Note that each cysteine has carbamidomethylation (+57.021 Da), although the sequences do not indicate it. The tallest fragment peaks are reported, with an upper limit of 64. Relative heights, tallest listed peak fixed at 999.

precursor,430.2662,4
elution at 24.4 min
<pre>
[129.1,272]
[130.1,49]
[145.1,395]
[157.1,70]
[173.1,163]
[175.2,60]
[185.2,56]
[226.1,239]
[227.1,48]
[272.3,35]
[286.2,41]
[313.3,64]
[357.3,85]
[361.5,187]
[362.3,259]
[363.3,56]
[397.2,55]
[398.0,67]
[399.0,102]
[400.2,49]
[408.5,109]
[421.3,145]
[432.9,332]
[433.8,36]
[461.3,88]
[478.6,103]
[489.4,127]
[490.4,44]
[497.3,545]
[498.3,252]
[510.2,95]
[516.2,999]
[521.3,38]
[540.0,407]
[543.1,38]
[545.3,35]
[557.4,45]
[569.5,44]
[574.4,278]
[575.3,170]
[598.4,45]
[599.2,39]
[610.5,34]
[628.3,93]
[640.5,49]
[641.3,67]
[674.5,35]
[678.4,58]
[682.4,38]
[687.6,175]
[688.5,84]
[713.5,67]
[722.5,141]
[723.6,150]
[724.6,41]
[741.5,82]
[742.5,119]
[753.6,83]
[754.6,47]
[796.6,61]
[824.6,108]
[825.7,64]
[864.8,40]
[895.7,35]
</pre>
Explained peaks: 175.2 -> y1 +R; 272.3 -> y2 +P; 497.3 -> y4 +PK; 722.5 -> y6 +PK; 432.9 -> y8 2+ +AA; 489.4 -> y9 2+ +I; 574.4 -> y11 2+ +GL; 478.6 -> y13 3+ +RE; 516.2 -> y14 3+ +I; 540.0 -> y15 3+ +A; 173.1 -> b2 +TA; 286.2 -> b3 +I; 628.3 -> b6 +REG; 741.5 -> b7 +L; 157.1 -> y1-H2O; 145.1 -> a2
Call: TAIREGLIAAPKPKPR (near certain)
Modified residues: none | Molecular formula: C77H136N24O20 | Mass error: -0.3 ppm | Intensity explained: 48% | Order taken from the database: R4-E5, P11-K12, P13-K14

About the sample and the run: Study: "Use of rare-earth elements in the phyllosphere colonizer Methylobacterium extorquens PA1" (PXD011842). Sample species: Methylorubrum extorquens PA1. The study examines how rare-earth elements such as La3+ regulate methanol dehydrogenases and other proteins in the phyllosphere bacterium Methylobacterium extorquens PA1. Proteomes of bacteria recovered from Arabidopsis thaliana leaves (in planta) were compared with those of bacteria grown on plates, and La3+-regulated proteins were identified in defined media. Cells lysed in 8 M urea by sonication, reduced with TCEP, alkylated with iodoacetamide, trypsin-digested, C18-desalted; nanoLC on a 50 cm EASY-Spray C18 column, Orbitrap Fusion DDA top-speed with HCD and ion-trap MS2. The sample: strain: PA1; material: bacterial cells. Proteins were proteolysed with trypsin. Data were collected with HCD fragmentation on Orbitrap Fusion. The fragment scans are low resolution (about ±0.5 m/z).